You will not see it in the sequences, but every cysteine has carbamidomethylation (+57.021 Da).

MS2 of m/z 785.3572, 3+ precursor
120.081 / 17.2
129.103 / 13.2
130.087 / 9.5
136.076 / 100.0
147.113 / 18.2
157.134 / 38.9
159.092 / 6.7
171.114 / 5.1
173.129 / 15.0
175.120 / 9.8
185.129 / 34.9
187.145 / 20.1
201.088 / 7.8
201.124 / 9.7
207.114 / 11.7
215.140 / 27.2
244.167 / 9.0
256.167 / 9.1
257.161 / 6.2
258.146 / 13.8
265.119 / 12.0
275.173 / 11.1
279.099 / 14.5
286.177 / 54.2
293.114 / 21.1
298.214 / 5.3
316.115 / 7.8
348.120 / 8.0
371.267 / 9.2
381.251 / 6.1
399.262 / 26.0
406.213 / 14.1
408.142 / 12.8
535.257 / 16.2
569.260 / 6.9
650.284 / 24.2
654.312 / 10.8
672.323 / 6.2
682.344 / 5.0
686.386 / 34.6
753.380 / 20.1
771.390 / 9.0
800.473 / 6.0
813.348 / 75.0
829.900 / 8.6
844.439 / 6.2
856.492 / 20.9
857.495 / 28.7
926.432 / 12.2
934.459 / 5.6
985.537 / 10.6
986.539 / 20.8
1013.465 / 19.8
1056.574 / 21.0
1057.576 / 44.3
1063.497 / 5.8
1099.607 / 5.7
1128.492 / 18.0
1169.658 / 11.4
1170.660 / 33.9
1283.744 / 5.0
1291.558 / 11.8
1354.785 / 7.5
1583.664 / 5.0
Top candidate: ALAEDATVYEYDSIYDEMQK
ID confidence: firm, 99%
Other possibilities: none
Modified residues: none
Calculated mass: 2353.0308 Da
Matched intensity: 55%
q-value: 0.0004
Source protein: Nuclear speckle splicing regulatory protein 1 (NSRP1, Q9H0G5)
Organism: Homo sapiens
Interpreted peaks: 129.10 (y1-H2O); 130.09 (y1-NH3); 136.08 (immonium Y); 147.11 (y1); 157.13 (a2); 173.13 (internal TV-CO); 185.13 (b2); 201.09 (internal AE); 201.12 (internal TV); 256.17 (b3); 257.16 (y2-H2O); 258.15 (y2-NH3); 265.12 (internal YE-CO); 275.17 (y2); 279.10 (internal YD); 293.11 (internal YE); 316.12 (internal AED); 406.21 (y3); 408.14 (internal EYD); 535.26 (y4); 650.28 (y5); 654.31 (b7-H2O); 672.32 (b7); 753.38 (b8-H2O); 771.39 (b8); 813.35 (y6); 926.43 (y7); 934.46 (b9); 1013.47 (y8); 1063.50 (b10); 1128.49 (y9); 1291.56 (y10); 1583.66 (y12)

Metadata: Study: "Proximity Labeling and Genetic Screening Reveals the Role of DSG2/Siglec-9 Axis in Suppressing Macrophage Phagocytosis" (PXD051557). In terms of species, the sample is from Homo sapiens. The sample: strain: A375 melanoma cell line; material: cells; extract: streptavidin enrichment of biotinylated proteins. The proteins were cleaved with trypsin. The instrument was Q Exactive, and the fragmentation method was HCD.